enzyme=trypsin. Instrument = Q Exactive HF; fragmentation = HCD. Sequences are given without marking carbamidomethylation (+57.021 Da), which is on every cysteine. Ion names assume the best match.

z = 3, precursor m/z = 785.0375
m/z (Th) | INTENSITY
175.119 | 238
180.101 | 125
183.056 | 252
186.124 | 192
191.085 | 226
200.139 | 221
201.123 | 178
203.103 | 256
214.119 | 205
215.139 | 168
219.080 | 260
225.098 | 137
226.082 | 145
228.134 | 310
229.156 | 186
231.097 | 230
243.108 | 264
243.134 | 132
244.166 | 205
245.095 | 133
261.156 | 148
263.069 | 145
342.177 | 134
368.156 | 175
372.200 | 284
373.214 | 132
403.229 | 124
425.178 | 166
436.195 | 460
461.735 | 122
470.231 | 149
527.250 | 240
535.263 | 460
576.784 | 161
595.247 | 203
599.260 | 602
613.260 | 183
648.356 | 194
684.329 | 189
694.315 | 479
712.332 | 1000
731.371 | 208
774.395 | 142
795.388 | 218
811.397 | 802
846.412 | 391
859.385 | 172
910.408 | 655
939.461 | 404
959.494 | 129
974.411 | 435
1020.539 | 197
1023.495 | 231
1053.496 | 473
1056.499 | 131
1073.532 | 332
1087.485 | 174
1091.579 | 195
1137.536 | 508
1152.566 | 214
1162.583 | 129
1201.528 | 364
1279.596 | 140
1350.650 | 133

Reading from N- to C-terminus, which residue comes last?
Arginine [R].

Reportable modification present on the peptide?
Yes, it carries oxidation on M15 and oxidation on M20.

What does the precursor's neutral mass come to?
The expression (m/z − 1.00728) × 3 evaluates to 2352.091 Da.

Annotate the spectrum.
y1 = 175.119, y4 = 436.195, y5 = 599.260, y7 = 859.385, y8 = 974.411, y9 = 1087.485, y10 = 1201.528, b2 = 231.097, b3 = 368.156, b4 = 425.178, b6 = 613.260, b7 = 712.332, b8 = 811.397, b9 = 939.461, b9^2+ = 470.231, b10 = 1053.496, b10^2+ = 527.250, b11 = 1152.566, b11^2+ = 576.784, y4-64 = 372.200, y5-64 = 535.263, y8-64 = 910.408, y9-64 = 1023.495, y10-64 = 1137.536, y12-64 = 1350.650, b6-18 = 595.247, b7-18 = 694.315, a2 = 203.103, a7 = 684.329, int. NV-28 = 186.124, int. VQ-28 = 200.139, int. TV = 201.123, int. NV = 214.119, int. VQ = 228.134, int. QN = 243.108, int. DM[+15.9949] = 263.069, int. VQN = 342.177

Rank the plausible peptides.
- TEHGSTVVQNVNIDM[+15.9949]IYGGM[+15.9949]R [99%]
Probable co-eluting peptide: M[+15.9949]ASTAAFVELEQGAK/2 at m/z 784.89, with b2 = 219.080, y4 = 403.229, y7 = 774.395, y9 = 1020.539, y10 = 1091.579